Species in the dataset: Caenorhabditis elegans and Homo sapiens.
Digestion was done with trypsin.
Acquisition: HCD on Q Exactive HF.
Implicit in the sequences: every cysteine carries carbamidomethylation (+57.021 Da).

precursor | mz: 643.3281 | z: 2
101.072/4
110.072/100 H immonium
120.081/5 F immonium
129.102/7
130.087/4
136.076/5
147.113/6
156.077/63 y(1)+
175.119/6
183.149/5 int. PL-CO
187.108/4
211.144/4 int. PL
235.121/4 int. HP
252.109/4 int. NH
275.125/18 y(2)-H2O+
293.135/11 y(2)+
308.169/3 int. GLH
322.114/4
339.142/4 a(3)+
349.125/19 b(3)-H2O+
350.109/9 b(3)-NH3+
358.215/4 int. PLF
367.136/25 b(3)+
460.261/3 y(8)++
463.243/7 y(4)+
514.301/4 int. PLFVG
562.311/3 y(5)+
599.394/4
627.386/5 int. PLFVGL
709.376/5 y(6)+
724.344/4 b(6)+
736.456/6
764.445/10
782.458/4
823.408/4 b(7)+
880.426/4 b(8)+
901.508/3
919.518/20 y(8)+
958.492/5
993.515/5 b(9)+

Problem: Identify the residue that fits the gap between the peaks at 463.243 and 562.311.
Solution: The distance between the peaks is 99.068, which fits the residue mass of valine (V), 99.068.

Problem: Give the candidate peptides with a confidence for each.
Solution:
#1 DNHPLFVGLHH 99%

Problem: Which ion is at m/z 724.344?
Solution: The ion at m/z 724.344 is b(6)+, corresponding to the first 6 residues (DNHPLF), charge 1+.

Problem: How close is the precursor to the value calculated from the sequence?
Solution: m/z (calc) = 643.3255; error = +4.1 ppm.

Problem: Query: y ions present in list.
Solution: y1, y2, y4, y5, y6 and y8.